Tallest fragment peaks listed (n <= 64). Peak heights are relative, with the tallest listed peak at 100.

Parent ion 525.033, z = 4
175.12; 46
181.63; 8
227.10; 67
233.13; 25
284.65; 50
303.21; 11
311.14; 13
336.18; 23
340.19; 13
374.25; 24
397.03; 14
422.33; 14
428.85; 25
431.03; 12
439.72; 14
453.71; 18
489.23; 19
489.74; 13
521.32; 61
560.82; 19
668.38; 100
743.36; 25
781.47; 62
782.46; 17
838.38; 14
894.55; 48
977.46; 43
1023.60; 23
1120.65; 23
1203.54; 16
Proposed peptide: [Acetyl]-RHPYFYAPELLFFAKR
Assignment confidence: 99%
PTMs: acetylation on the N-terminus | Elemental formula: C104H145N25O22 | Intensity explained: 76% | Measured neutral mass: 2096.103 Da
Peak identities: [(175.12, "y1"), (227.10, "internal PE"), (303.21, "y2"), (311.14, "internal YF"), (336.18, "b2"), (340.19, "internal PEL"), (374.25, "y3"), (453.71, "b6^2"), (489.23, "b7^2"), (521.32, "y4"), (560.82, "y9^2"), (668.38, "y5"), (743.36, "b5"), (781.47, "y6"), (894.55, "y7"), (977.46, "b7"), (1023.60, "y8"), (1120.65, "y9"), (1203.54, "b9")]

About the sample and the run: Taxon: Homo sapiens. Recorded for this sample: material: monocyte culture supernatant (secretome); method: SDS-PAGE in-gel digest, nanoLC-MS/MS Q Exactive HCD, label-free. The digesting enzyme was trypsin. Fragmentation was done with HCD.